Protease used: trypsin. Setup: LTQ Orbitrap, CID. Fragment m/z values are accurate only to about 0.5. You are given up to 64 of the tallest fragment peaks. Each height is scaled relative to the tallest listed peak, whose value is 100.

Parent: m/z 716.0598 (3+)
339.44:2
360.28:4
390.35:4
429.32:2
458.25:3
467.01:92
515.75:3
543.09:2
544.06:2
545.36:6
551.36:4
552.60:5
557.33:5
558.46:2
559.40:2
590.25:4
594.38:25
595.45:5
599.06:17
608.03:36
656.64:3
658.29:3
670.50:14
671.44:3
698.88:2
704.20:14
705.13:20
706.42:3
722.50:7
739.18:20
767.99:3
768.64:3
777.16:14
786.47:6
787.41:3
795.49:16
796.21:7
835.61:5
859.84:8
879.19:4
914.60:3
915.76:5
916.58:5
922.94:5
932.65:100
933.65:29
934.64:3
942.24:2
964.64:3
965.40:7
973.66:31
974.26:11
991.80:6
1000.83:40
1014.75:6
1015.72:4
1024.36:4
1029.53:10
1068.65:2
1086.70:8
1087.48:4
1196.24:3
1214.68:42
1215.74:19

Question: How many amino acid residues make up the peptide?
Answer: 20 residues.

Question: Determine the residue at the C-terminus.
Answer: Residue: lysine (K).

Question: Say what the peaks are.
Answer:
- 390.35: y4
- 594.38: y6
- 722.50: y7
- 835.61: y8
- 932.65: y9
- 467.01: y9++
- 739.18: y14++
- 795.49: y15++
- 859.84: y16++
- 973.66: y18++
- 1024.36: y19++
- 429.32: b4
- 557.33: b5
- 670.50: b6
- 1029.53: b9
- 1086.70: b10
- 1214.68: b11
- 608.03: b11++
- 777.16: b14++
- 879.19: b16++
- 1000.83: b19++
- 1068.65: b10-H2O
- 599.06: b11-H2O++
- 704.20: b13-H2O++
- 595.45: y6 M+1
- 671.44: b6 M+1
- 933.65: y9 M+1
- 1215.74: b11 M+1

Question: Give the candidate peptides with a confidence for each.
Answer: VTDLKLPFDGQPIQGFSGVK
Confidence in the match: confident, 99%
Close rivals: none found

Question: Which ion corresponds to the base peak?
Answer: Peak m/z 932.65 -> y9: the last 9 residues (PIQGFSGVK), charge 1+.